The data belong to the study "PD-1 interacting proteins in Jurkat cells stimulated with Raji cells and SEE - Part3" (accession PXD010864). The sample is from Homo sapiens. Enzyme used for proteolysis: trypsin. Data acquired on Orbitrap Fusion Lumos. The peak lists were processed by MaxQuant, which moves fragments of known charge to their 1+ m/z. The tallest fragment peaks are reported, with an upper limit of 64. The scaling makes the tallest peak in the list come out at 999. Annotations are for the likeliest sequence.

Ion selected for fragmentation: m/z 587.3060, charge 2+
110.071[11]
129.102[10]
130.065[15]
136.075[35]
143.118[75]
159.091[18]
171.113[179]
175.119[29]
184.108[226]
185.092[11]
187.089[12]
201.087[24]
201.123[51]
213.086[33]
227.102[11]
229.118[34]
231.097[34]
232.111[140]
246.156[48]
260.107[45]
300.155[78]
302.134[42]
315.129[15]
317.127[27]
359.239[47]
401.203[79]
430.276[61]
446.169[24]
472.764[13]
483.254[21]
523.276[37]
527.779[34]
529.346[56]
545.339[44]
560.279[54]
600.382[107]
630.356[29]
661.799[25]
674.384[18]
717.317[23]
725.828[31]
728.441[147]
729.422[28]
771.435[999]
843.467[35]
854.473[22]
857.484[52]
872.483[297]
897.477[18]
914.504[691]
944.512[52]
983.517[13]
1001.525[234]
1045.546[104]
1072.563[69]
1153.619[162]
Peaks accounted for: 914.50 is y9; 728.44 is y7; 232.11 is a2; 600.38 is y6; 1045.55 is y10; 430.28 is y4; 529.35 is y5; 857.48 is y8; 246.16 is y2; 359.24 is y3; 260.11 is b2; 523.28 is y10^2; 175.12 is y1; 317.13 is b3; 446.17 is b4; 897.48 is y9-NH3; 315.13 is internal GEQ
Peptide candidates:
1. [Carbamidomethyl]-AMGEQAVALAR (prob. 0.80)
2. something else (prob. 0.20)
Precursor neutral mass: 1172.597 Da